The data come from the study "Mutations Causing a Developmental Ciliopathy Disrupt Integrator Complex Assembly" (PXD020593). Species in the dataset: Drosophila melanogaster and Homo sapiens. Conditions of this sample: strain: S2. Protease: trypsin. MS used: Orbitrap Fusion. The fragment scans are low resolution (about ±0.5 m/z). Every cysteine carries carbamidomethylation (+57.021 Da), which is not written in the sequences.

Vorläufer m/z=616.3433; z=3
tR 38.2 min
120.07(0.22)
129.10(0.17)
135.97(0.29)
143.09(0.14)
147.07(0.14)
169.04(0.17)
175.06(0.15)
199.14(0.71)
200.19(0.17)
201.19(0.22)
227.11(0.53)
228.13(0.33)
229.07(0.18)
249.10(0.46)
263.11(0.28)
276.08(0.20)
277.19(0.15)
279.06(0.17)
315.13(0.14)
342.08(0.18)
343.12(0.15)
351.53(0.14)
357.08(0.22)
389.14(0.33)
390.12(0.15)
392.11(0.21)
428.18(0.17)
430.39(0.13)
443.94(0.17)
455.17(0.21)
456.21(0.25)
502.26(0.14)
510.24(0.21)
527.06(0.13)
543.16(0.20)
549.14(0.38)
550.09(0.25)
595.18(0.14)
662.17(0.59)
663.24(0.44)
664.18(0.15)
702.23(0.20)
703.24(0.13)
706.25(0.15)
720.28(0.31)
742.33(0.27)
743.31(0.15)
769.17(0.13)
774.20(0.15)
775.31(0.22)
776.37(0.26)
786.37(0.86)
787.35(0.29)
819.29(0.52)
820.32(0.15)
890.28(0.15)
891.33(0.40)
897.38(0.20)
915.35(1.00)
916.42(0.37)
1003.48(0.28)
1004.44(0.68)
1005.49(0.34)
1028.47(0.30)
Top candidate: IYDITNVLEGINILEK (very strong)
Elemental formula: C84H139N19O27; Theoretical neutral mass: 1846.0088 Da; Error: -0.4 ppm; Bond coverage: 9 of 15; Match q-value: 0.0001; Precursor neutral mass: 1846.008 Da; Residues whose order the peaks leave open: I1-D3, I4-N6, G10-N12
Ion assignments: 135.97 [immonium Y], 147.07 [y1], 249.10 [a2], 276.08 [y2], 389.14 [y3], 392.11 [b3], 502.26 [y4], 702.23 [b6-H2O], 720.28 [b6], 786.37 [y7], 787.35 [y7 isotope], 819.29 [b7], 820.32 [b7 isotope], 897.38 [y8-H2O], 915.35 [y8], 916.42 [y8 isotope], 1028.47 [y9]